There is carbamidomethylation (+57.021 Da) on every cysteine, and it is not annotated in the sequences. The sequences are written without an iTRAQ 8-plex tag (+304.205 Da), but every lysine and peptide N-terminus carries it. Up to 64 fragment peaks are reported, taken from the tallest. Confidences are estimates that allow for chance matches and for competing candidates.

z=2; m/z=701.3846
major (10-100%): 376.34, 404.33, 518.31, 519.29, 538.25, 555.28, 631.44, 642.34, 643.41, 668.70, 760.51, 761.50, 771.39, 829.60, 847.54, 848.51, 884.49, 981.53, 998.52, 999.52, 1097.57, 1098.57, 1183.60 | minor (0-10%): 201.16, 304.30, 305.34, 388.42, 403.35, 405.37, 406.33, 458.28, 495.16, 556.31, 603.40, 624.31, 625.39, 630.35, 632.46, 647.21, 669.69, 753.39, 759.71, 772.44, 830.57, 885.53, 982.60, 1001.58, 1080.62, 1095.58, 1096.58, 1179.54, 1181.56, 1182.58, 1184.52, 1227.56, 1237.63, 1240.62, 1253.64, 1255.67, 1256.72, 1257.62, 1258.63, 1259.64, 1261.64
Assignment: VNLESPGPER
Certainty: 99%
Could also be: none
Modifications: only the fixed ones
Calculated mass: 1400.7566 Da
Error: -1.4 ppm
Observed mass: 1400.755 Da
Residues the ladder does not order: none
Marked peaks:
- 304.30: y2+
- 376.34: a1+
- 404.33: b1+
- 405.37: b1+ M+1
- 458.28: y4+
- 518.31: b2+
- 519.29: b2+ M+1
- 538.25: y5-NH3+
- 555.28: y5+
- 556.31: y5+ M+1
- 603.40: a3+
- 624.31: y6-H2O+
- 631.44: b3+
- 632.46: b3+ M+1
- 642.34: y6+
- 643.41: y6+ M+1
- 753.39: y7-H2O+
- 760.51: b4+
- 761.50: b4+ M+1
- 771.39: y7+
- 772.44: y7+ M+1
- 829.60: b5-H2O+
- 847.54: b5+
- 848.51: b5+ M+1
- 884.49: y8+
- 885.53: y8+ M+1
- 981.53: y9-NH3+
- 982.60: y9-NH3+ M+1
- 998.52: y9+
- 999.52: y9+ M+1
- 1001.58: b7+
- 1080.62: b8-H2O+
- 1227.56: b9+

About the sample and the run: The sample was obtained from Rattus rattus. Proteins were subjected to digestion with trypsin. Instrument: LTQ Orbitrap Velos, CID. The fragment scans are low resolution (about ±0.5 m/z).